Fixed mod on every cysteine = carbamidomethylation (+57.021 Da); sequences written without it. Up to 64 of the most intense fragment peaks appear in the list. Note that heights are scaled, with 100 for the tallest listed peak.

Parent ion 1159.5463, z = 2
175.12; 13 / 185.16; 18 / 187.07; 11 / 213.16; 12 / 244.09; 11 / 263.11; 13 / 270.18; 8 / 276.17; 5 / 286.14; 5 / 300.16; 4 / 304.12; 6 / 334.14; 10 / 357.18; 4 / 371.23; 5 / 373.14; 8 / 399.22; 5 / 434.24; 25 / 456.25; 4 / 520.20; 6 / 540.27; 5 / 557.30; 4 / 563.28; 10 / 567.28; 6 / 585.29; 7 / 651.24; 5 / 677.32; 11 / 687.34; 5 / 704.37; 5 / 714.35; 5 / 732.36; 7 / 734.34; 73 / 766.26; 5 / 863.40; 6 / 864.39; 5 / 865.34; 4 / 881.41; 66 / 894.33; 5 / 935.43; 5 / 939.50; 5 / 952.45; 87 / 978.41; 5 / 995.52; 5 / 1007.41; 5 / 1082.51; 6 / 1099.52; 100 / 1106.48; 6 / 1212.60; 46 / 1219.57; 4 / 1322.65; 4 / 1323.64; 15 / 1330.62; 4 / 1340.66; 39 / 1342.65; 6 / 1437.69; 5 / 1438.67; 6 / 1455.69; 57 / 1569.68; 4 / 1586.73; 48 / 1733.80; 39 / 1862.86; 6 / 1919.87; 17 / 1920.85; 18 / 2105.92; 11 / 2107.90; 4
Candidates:
- LVGEGEFMDQLFAFGNEGTTR | 99%
Chemical formula: C102H152N26O34S
Calculated mass: 2317.0685 Da
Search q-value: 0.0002
Order not fixed by the main ion series: L1-V2, G18-T19
Labelled peaks: 175.12: y1+; 185.16: a2+; 187.07: internal-GE; 213.16: b2+; 244.09: internal-DQ; 270.18: b3+; 276.17: y2+; 286.14: internal-VGE; 334.14: internal-GEF; 357.18: internal-DQL; 371.23: a4+; 373.14: internal-GEGE; 399.22: b4+; 434.24: y4+; 456.25: b5+; 563.28: y5+; 567.28: b6-H2O+; 585.29: b6+; 677.32: y6+; 704.37: a7+; 714.35: b7-H2O+; 732.36: b7+; 734.34: y7+; 863.40: b8+; 864.39: y8-NH3+; 881.41: y8+; 935.43: y9-NH3+; 952.45: y9+; 1099.52: y10+; 1106.48: b10+; 1212.60: y11+; 1219.57: b11+; 1322.65: y12-H2O+; 1323.64: y12-NH3+; 1340.66: y12+; 1438.67: y13-NH3+; 1455.69: y13+; 1586.73: y14+; 1733.80: y15+; 1919.87: y17+; 2105.92: y19+

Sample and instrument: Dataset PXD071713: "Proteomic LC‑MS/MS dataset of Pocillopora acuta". Derived from Pocillopora acuta. Sample conditions: material: whole larvae (pool of 10); time: stage 4 settler. Digestion enzyme: trypsin. Which instrument and fragmentation? Q Exactive HF and HCD.